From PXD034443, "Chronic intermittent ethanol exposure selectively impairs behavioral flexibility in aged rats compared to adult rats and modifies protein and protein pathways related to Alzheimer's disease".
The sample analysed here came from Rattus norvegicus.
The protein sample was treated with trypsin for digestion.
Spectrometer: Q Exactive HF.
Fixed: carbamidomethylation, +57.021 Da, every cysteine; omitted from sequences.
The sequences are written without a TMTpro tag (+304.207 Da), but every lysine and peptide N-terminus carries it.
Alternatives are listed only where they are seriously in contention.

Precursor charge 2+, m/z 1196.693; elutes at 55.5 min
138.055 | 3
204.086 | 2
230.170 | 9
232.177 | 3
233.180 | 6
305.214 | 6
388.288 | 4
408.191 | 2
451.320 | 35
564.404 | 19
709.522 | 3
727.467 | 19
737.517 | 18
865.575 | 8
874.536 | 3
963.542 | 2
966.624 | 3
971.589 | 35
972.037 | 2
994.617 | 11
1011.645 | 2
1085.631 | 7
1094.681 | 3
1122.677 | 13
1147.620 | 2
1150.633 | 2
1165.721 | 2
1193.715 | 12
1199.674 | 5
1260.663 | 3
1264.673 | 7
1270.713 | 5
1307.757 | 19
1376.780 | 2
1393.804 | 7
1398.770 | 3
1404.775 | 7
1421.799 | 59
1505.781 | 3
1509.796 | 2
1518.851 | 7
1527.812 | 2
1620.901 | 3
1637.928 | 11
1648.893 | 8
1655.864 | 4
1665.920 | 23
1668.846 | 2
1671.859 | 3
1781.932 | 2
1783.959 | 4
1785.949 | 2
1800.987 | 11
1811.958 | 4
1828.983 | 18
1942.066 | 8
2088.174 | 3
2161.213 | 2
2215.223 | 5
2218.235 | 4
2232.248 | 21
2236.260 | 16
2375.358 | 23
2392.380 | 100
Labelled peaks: y1 +K 451.320 | y2 +I 564.404 | y3 +Y 727.467 | y4 +F 874.536 | y5 +P 971.589 | y6 +N 1085.631 | y7 +N 1199.674 | y8 +A 1270.713 | y9 +Q 1398.770 | y10 +E 1527.812 | y11 +Q 1655.864 | b1 +K 737.517 | b2 +Q 865.575 | b3 +E 994.617 | b4 +Q 1122.677 | b5 +A 1193.715 | b6 +N 1307.757 | b7 +N 1421.799 | b8 +P 1518.851 | b9 +F 1665.920 | b10 +Y 1828.983 | b11 +I 1942.066 | y10-18 1509.796 | b7-17 1404.775 | b9-17 1648.893 | b10-17 1811.958 | a1 709.522 | a3 966.624 | a4 1094.681 | a5 1165.721 | a7 1393.804 | a9 1637.928 | a10 1800.987 | prec 2392.380 | PFY internal 408.191 | whole tag 305.214
Interpretation: KQEQANNPFYIK 99%
Modified residues: only the fixed ones; Intensity explained: 78%; Bonds covered: 11 of 11; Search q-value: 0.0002; Observed mass: 2391.371 Da; Residues whose order the peaks leave open: none